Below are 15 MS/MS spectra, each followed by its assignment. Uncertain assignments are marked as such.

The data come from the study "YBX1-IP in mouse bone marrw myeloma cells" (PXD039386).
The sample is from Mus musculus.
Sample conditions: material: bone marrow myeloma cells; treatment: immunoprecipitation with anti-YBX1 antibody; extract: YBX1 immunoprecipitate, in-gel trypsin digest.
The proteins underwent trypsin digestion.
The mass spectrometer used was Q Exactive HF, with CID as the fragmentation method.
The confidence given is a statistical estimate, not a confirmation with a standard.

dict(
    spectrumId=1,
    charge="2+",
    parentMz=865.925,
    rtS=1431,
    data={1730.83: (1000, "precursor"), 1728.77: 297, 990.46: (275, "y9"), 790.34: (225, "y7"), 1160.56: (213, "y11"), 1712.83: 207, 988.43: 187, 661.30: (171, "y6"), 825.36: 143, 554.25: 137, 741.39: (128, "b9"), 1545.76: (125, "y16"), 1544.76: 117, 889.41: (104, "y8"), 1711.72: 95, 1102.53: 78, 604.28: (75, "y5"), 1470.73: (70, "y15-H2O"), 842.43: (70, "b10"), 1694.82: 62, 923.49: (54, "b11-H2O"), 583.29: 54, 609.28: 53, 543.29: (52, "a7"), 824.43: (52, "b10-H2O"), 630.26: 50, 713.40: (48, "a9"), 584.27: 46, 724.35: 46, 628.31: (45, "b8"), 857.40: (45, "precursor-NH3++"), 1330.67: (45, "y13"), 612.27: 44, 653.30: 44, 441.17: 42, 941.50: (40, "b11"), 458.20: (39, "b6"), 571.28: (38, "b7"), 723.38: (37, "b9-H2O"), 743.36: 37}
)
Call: [Carbamidomethyl]-GAGTGGLGLTVEGPC[Carbamidomethyl]EAK (45%)

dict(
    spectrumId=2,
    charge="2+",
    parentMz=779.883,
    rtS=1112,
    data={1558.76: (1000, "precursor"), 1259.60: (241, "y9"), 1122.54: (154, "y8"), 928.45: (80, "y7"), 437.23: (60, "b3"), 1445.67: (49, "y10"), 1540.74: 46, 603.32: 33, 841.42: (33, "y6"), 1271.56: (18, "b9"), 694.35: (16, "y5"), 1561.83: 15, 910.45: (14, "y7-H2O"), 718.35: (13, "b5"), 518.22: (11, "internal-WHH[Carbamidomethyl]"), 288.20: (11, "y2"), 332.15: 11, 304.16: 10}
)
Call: IWHH[Carbamidomethyl]SFYNELR (75%)

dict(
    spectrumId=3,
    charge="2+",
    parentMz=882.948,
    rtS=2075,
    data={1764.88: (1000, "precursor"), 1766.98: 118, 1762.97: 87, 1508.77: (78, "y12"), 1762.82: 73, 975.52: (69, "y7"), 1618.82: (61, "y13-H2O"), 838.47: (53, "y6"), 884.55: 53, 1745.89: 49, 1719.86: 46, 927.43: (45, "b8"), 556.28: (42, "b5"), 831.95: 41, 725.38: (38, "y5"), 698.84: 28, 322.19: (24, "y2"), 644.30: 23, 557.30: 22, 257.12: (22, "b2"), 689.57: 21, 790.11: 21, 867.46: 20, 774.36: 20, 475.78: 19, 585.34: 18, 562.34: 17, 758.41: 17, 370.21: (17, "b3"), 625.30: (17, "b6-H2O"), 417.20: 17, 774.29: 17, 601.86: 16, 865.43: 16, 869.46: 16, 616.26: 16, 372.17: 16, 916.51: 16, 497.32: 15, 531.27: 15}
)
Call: [Carbamidomethyl]-AQLADSFHLQQFFR (70%)

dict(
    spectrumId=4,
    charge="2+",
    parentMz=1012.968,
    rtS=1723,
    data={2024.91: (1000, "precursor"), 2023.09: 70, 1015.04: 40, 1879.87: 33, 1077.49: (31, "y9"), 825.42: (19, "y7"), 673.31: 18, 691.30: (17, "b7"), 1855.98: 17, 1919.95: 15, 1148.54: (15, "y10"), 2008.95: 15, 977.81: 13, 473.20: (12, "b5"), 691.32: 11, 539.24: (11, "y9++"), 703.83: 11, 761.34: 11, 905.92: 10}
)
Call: GSAQEFAWAHDSSEYAIR (90%)
Protein's organism: Mus musculus

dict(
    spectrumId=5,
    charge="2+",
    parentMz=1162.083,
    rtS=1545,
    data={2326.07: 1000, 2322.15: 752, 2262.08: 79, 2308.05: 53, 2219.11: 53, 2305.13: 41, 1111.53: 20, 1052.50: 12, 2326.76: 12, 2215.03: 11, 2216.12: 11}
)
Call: unknown

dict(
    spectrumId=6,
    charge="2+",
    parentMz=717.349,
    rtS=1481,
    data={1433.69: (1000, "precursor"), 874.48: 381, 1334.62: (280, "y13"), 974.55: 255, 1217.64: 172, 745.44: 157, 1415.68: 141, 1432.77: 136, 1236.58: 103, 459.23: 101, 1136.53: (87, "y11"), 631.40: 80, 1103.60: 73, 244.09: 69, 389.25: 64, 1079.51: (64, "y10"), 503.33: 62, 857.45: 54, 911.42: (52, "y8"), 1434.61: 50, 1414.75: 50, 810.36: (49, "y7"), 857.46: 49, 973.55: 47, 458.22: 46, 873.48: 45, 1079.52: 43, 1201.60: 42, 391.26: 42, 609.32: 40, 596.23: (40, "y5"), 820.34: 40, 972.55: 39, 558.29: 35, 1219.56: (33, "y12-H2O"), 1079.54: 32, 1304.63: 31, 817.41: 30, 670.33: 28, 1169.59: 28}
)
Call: VPTGPATTIC[Carbamidomethyl]SSDK (90%)

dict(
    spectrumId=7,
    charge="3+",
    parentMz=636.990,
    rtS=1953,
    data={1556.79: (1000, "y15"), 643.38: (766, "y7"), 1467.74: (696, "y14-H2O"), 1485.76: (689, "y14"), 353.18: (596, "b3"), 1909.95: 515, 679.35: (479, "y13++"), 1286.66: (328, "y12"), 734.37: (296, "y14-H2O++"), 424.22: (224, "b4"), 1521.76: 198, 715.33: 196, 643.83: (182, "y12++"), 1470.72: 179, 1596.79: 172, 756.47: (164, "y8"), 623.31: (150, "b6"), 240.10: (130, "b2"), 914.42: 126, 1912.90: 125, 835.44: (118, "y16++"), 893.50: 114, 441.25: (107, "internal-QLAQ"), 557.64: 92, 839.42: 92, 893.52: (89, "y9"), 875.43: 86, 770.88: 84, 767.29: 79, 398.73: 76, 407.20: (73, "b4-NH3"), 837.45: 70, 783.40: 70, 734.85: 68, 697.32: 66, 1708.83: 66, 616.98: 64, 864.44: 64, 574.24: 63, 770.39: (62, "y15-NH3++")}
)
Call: [Glu->pyro-Glu]-EQLAQAMFDHIPVGVGSK (40%)

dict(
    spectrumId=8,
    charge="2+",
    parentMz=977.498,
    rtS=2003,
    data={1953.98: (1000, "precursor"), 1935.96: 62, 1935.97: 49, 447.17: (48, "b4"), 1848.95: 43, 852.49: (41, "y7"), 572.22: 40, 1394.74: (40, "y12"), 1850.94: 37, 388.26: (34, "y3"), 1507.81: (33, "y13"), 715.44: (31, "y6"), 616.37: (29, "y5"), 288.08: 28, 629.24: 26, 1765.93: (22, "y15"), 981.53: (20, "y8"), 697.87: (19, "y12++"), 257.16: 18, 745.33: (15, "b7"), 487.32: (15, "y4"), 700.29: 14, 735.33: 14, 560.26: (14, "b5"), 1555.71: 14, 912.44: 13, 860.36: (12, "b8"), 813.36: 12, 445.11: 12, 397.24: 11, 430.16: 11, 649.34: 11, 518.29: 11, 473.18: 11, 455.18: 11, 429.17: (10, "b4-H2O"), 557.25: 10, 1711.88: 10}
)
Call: TSEELGQDLEHVEVLQK (99%)
Protein's organism: Mus musculus

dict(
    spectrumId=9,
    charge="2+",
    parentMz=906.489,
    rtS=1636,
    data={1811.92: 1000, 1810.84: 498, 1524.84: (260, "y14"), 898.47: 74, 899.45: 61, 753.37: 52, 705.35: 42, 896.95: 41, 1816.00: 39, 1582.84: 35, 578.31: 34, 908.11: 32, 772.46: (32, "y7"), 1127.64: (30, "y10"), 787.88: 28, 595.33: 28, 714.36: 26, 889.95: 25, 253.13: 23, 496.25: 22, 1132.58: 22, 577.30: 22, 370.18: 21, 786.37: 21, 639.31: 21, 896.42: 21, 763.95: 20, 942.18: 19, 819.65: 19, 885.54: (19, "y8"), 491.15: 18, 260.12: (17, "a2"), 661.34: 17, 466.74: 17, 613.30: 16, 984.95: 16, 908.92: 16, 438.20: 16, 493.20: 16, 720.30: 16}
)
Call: [Carbamidomethyl]-TEPTAQQNLALQLAEK (35%)

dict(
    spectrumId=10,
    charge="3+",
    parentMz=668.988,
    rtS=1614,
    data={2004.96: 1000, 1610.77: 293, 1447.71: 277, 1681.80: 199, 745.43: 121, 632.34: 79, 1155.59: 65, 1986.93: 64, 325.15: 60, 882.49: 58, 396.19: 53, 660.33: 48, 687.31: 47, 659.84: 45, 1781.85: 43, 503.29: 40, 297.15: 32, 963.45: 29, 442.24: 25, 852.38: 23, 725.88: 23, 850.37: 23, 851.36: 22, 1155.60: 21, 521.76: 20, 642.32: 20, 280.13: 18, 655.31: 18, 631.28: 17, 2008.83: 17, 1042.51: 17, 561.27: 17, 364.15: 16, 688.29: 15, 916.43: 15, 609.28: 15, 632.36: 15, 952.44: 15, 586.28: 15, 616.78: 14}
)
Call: not identified

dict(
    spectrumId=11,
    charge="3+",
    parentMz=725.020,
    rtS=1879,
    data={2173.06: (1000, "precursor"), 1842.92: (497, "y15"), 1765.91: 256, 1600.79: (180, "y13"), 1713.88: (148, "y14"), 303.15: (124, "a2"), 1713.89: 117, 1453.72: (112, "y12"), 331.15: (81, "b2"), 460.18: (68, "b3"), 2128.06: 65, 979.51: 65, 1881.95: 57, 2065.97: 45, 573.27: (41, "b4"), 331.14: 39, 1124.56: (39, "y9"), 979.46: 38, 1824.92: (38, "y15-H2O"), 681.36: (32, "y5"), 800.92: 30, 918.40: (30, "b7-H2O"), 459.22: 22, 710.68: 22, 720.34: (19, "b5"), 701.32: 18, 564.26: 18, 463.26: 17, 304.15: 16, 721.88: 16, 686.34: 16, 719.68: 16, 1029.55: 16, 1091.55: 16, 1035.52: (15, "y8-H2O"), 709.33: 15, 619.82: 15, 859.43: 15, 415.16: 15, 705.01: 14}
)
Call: [Carbamidomethyl]-C[Carbamidomethyl]LELFSELAEDKENYKK (35%)

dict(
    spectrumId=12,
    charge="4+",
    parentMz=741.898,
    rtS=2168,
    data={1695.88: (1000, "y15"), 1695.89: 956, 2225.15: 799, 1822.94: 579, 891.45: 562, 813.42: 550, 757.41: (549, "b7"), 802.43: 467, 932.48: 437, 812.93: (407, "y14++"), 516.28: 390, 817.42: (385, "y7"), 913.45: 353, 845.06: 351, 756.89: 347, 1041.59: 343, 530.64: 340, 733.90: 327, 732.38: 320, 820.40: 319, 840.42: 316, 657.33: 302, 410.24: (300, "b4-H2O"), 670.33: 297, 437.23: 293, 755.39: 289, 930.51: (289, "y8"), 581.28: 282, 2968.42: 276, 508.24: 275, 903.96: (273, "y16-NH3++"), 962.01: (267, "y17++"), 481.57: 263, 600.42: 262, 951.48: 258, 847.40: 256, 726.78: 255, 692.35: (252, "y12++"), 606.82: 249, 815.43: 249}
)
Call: LGKEETVLATVQALQTASH[Carbamidomethyl]LSQQADLR (35%)

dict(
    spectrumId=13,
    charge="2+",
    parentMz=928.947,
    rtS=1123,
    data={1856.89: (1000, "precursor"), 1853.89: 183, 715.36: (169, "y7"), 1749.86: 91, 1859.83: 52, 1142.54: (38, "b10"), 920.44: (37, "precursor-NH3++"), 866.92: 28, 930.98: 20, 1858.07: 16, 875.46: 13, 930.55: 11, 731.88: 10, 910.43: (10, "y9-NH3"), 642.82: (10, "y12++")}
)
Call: DIDTQTQKPDPPASSEK (60%)

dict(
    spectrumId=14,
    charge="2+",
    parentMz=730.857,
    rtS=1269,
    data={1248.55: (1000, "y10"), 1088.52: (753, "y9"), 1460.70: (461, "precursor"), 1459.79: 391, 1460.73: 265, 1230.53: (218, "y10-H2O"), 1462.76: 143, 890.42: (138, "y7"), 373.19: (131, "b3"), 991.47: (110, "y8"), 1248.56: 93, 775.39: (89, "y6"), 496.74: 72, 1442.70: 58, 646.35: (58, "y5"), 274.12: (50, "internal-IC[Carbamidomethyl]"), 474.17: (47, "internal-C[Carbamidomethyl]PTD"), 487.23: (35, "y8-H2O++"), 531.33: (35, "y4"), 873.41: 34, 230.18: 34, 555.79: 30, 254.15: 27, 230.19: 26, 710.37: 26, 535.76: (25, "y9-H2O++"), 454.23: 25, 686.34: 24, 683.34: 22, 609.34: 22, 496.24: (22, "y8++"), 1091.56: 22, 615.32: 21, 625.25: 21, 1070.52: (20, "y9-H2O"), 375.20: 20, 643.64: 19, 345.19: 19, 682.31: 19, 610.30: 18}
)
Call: VIC[Carbamidomethyl]PTDEDLKDR (99%)
Protein's organism: Mus musculus

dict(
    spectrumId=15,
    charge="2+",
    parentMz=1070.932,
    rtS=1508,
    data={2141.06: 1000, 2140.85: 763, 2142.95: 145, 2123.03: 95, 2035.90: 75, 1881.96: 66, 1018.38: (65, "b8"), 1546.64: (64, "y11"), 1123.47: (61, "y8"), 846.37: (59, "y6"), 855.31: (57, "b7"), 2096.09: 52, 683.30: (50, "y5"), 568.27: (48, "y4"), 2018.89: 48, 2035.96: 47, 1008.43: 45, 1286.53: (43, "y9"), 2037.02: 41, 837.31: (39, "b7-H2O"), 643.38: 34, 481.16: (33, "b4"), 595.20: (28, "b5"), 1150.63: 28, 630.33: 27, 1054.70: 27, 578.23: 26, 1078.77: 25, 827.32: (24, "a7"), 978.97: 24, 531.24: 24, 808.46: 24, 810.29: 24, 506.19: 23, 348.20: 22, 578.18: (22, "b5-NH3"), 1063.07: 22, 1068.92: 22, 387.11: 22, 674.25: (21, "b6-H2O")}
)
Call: YSDDNPYYNYYDTYER (90%)
Protein's organism: Mus musculus